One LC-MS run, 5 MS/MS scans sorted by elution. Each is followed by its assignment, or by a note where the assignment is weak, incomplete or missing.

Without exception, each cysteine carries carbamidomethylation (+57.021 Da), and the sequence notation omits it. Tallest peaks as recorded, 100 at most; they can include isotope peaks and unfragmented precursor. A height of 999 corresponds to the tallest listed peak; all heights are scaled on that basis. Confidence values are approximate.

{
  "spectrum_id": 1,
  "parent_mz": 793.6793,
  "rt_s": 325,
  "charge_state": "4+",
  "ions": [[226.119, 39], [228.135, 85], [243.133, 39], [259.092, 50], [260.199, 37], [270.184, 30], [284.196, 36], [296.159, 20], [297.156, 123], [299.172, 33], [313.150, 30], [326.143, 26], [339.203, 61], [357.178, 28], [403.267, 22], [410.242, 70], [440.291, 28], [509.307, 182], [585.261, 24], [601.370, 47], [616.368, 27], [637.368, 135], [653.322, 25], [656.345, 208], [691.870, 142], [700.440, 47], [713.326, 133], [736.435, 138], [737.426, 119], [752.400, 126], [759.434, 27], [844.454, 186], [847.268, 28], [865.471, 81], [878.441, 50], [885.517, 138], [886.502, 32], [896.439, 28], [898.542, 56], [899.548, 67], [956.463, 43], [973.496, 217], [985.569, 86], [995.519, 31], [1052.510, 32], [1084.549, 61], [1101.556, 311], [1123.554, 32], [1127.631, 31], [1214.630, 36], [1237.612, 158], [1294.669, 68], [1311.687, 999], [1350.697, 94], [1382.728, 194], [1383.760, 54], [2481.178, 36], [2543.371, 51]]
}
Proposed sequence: NIPQALVDQLEEGGILVAPIQENNEQVIK
Confidence: highly likely
Modifications: none | Formula: C139H231N37O47 | Monoisotopic mass: 3170.6823 Da | Protein: Protein-L-isoaspartate O-methyltransferase (pcm, A0A1A9HFZ8)
Assignments: internal-PQ at 226.119, b_2 at 228.135, internal-LE at 243.133, internal-EE at 259.092, y_2 at 260.199, internal-ALV at 284.196, internal-PQA at 297.156, internal-IPQ at 339.203, internal-DQL at 357.178, internal-IPQA at 410.242, internal-PQALV at 509.307, y_5 at 616.368, b_6 at 637.368, y_11++ at 656.345, y_12++ at 691.870, b_7 at 736.435, y_7 at 844.454, y_8-NH3 at 956.463, y_8 at 973.496, y_9 at 1101.556, y_10 at 1214.630, y_11-NH3 at 1294.669, y_11 at 1311.687, b_12 at 1350.697, y_12 at 1382.728

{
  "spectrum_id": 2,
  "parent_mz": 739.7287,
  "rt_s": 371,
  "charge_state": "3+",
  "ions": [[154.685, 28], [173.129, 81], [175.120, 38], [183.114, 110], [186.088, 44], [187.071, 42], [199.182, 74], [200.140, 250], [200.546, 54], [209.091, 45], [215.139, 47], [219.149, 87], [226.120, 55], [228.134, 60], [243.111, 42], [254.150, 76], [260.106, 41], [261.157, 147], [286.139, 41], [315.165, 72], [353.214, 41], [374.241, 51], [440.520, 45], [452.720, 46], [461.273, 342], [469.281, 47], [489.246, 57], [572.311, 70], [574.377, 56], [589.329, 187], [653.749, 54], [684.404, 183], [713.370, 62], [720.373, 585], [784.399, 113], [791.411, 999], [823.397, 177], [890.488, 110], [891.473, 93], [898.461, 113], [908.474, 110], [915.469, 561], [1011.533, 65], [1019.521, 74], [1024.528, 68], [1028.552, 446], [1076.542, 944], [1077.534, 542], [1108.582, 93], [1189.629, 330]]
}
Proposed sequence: VFNQAGLANILGEVAMQSINK
Confidence: almost certain
Modifications: none | Formula: C97H161N27O30S | Monoisotopic mass: 2216.1623 Da
Assignments: internal-AN at 186.088, internal-GE at 187.071, internal-NI-CO at 200.140, a_2 at 219.149, internal-NI at 228.134, internal-NQ at 243.111, internal-MQ at 260.106, y_2 at 261.157, internal-GEV at 286.139, internal-SIN at 315.165, y_3 at 374.241, y_4 at 461.273, b_4 at 489.246, y_5-NH3 at 572.311, y_5 at 589.329, b_7-NH3 at 713.370, y_6 at 720.373, b_8-NH3 at 784.399, y_7 at 791.411, b_9 at 915.469, b_10-NH3 at 1011.533, y_9 at 1019.521, b_10 at 1028.552, y_10 at 1076.542, y_11 at 1189.629

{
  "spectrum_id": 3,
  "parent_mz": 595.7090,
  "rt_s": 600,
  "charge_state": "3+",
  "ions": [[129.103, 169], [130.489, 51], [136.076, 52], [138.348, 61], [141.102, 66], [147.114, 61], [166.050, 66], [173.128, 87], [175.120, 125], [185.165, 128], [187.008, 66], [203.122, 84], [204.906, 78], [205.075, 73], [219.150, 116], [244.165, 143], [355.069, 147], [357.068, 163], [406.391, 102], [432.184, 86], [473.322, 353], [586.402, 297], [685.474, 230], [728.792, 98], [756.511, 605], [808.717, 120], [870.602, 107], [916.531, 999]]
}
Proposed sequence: VFGRLITEIAVLLRGK
Confidence: highly likely
Modifications: none | Formula: C83H145N23O20 | Monoisotopic mass: 1784.1036 Da | Protein: Large ribosomal subunit protein uL13 (rplM, P56038)
Assignments: y_1-H2O at 129.103, y_1 at 147.114, a_2 at 219.150, y_4 at 473.322, y_5 at 586.402, y_6 at 685.474, y_7 at 756.511, b_8 at 916.531

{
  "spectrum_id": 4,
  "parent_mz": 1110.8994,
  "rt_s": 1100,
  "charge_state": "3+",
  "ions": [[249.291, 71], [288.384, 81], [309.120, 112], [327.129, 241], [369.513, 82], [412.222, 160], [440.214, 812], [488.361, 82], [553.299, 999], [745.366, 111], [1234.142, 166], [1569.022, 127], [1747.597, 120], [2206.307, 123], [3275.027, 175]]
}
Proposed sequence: (-17.03)-QSQIILPASLFNDPQLNTDGFQQLQTTTTK
Confidence: about even
Assignments: b_3-H2O at 309.120, b_3 at 327.129, a_4 at 412.222, b_4 at 440.214, b_5 at 553.299

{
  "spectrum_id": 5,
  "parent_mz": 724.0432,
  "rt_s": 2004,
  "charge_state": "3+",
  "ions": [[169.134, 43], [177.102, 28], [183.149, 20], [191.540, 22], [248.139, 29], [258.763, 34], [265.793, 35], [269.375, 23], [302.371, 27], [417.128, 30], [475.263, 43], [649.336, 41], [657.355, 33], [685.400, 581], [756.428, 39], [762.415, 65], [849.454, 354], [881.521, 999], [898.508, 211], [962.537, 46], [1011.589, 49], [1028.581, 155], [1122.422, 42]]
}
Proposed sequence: GFEAM(+15.99)STLIELLSLCQTLK
Confidence: about even
Assignments: a_2 at 177.102, y_5 at 649.336, y_6 at 762.415, y_7 at 849.454, y_8 at 962.537

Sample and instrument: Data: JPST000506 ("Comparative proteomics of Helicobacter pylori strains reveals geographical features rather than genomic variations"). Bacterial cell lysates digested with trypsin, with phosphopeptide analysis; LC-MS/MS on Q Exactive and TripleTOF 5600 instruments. Experimental condition: organism: Helicobacter pylori. Enzymatic digestion was performed using trypsin.